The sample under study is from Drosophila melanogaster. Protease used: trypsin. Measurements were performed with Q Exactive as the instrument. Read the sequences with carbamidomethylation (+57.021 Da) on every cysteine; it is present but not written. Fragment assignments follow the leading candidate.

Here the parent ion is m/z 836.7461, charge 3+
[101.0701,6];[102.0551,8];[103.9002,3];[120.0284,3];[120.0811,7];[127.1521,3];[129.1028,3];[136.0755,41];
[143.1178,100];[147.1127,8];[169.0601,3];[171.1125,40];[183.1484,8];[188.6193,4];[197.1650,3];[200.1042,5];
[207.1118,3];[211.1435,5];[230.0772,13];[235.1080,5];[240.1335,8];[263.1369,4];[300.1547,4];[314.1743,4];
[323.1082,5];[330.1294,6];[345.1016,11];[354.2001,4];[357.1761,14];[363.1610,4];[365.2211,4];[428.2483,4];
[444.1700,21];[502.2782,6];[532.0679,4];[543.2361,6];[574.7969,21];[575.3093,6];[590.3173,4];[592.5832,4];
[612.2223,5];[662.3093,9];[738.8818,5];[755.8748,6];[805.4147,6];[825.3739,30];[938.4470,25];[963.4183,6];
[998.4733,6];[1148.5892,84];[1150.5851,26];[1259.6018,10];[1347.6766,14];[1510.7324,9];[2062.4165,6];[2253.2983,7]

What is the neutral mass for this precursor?
2507.216 Da, calculated as (m/z − 1.00728) × 3.

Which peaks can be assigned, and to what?
m/z 147.1127: y1 +K
m/z 365.2211: y3 +FA
m/z 502.2782: y4 +H
m/z 662.3093: y5 +C
m/z 825.3739: y6 +Y
m/z 938.4470: y7 +I
m/z 1148.5892: y9 +PL
m/z 574.7969: y9++
m/z 1347.6766: y11 +AQ
m/z 1510.7324: y12 +Y
m/z 755.8748: y12++
m/z 805.4147: y13++ +V
m/z 171.1125: b2 +GI
m/z 300.1547: b3 +E
m/z 357.1761: b4 +G
m/z 998.4733: b10
m/z 129.1028: y1-H2O
m/z 1259.6018: y10-NH3
m/z 143.1178: a2
m/z 183.1484: internal PL-CO
m/z 200.1042: internal AQ
m/z 207.1118: internal YA-CO
m/z 211.1435: internal PL
m/z 230.0772: internal ND
m/z 235.1080: internal YA
m/z 263.1369: internal VY
m/z 330.1294: internal DDV
m/z 345.1016: internal NDD
m/z 444.1700: internal VNDD
m/z 101.0701: imm Q
m/z 102.0551: imm E
m/z 120.0811: imm F
m/z 136.0755: imm Y

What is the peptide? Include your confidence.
{"GIEGVNDDVVYAQPLIYCHFAK": 0.99}